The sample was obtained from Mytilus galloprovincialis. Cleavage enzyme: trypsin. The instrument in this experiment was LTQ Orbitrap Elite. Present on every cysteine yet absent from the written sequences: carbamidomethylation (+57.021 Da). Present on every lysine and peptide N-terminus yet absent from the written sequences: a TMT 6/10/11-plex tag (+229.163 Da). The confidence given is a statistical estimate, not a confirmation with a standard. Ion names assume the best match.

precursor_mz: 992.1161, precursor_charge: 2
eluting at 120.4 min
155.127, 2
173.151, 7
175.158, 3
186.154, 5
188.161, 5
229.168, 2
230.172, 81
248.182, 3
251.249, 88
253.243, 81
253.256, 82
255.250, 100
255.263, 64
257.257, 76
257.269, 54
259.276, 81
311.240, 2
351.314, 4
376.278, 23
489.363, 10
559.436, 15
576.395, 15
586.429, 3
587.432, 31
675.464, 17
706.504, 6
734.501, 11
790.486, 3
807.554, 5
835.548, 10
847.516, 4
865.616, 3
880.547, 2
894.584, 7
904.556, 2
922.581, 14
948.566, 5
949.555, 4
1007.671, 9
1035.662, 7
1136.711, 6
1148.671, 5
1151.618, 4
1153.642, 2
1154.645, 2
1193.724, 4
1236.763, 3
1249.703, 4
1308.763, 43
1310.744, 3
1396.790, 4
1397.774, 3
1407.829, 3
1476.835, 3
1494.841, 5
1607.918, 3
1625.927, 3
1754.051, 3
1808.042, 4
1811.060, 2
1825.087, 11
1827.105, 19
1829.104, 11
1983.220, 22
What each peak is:
| m/z | ion |
|---|---|
| 376.28 | y1 |
| 489.36 | y2 |
| 576.40 | y3 |
| 675.46 | y4 |
| 790.49 | y5 |
| 847.52 | y6 |
| 948.57 | y7 |
| 1148.67 | y9 |
| 1396.79 | y11 |
| 587.43 | b1 |
| 734.50 | b2 |
| 835.55 | b3 |
| 922.58 | b4 |
| 1035.66 | b5 |
| 1136.71 | b6 |
| 1193.72 | b7 |
| 1308.76 | b8 |
| 1407.83 | b9 |
| 904.56 | b4-H2O |
| 1476.84 | b10-H2O |
| 559.44 | a1 |
| 706.50 | a2 |
| 807.55 | a3 |
| 894.58 | a4 |
| 1007.67 | a5 |
| 1983.22 | precursor |
| 230.17 | whole tag |
Match: KFTSLTGDVSLK
How sure: near certain
Mods: only the fixed ones
Chemical formula: C82[13C]12H158N17[15N]3O25
Calculated monoisotopic mass: 1982.2021 Da
Error: +7.9 ppm
Bonds covered: 11 of 11
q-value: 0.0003